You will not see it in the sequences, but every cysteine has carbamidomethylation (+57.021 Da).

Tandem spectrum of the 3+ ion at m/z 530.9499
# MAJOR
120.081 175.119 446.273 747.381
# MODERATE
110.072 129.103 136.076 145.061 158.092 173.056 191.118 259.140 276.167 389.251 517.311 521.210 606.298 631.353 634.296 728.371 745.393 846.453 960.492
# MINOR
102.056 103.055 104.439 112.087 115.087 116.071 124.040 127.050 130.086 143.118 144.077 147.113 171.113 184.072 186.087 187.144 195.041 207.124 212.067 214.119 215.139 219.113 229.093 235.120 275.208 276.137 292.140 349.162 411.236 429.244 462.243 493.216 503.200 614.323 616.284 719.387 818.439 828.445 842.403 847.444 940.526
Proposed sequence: DGGGPHILVNNAGITR
Confidence: high
Molecular formula: C67H111N23O22
Mass error: +0.3 ppm
Intensity explained: 73%
Backbone bonds with an ion: 11 of 15
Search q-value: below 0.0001
Source protein: 3-oxoacyl-[acyl-carrier-protein] reductase (fabG, A0A0H3LSH0)
Protein's organism: Bordetella bronchiseptica
Precursor neutral mass: 1589.828 Da
Order not fixed by the main ion series: D1-G2, G3-H6
Fragment assignments: immonium H 110.072, immonium R-NH3 112.087, internal GI-CO 143.118, a2 145.061, y1-NH3 158.092, internal GI 171.113, b2 173.056, y1 175.119, internal NA 186.087, internal IT-CO 187.144, internal PH-CO 207.124, b3-H2O 212.067, internal VN 214.119, internal IT 215.139, internal NN 229.093, internal PH 235.120, y2-NH3 259.140, y2 276.167, internal GPH 292.140, internal GGPH 349.162, y3 389.251, y4-NH3 429.244, y4 446.273, a6 493.216, b6-H2O 503.200, y5 517.311, b6 521.210, a7 606.298, y6-NH3 614.323, b7-H2O 616.284, y6 631.353, b7 634.296, a8 719.387, y7-NH3 728.371, y7 745.393, b8 747.381, b9-H2O 828.445, b9 846.453, y9-NH3 940.526, b10 960.492

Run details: The sample derives from Bordetella bronchiseptica. Sample conditions: material: cells; medium: Stainer-Scholte medium. The proteins had been digested by trypsin. Spectrometer: Q Exactive.